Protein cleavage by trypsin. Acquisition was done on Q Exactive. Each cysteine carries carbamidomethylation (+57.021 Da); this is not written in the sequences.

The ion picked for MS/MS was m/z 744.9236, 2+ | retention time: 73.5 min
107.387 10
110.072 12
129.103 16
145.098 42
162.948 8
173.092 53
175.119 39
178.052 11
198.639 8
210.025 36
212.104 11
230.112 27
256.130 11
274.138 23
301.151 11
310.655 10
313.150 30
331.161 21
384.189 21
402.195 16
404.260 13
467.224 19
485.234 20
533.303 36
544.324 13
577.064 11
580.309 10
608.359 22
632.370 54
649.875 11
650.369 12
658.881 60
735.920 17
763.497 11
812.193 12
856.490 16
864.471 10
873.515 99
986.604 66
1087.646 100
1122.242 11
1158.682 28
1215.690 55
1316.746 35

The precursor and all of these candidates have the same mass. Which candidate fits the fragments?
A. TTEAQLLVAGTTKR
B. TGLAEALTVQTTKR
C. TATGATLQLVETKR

Answer: C, TATGATLQLVETKR. Matching b and y ions: 3 for A, 3 for B and 17 for C.

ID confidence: 0.99
Annotation: 145.10 -> a2, 173.09 -> b2, 175.12 -> y1, 212.10 -> ATG-H2O internal, 230.11 -> ATG internal, 256.13 -> b3-H2O, 274.14 -> b3, 301.15 -> ATGA internal, 313.15 -> b4-H2O, 331.16 -> b4, 384.19 -> b5-H2O, 402.20 -> b5, 404.26 -> y3, 485.23 -> b6-H2O, 533.30 -> y4, 544.32 -> y9++, 608.36 -> y11++, 632.37 -> y5, 649.88 -> y12-H2O++, 650.37 -> y12-NH3++, 658.88 -> y12++, 735.92 -> precursor-H2O++, 856.49 -> y7-NH3, 873.52 -> y7, 986.60 -> y8, 1087.65 -> y9, 1158.68 -> y10, 1215.69 -> y11, 1316.75 -> y12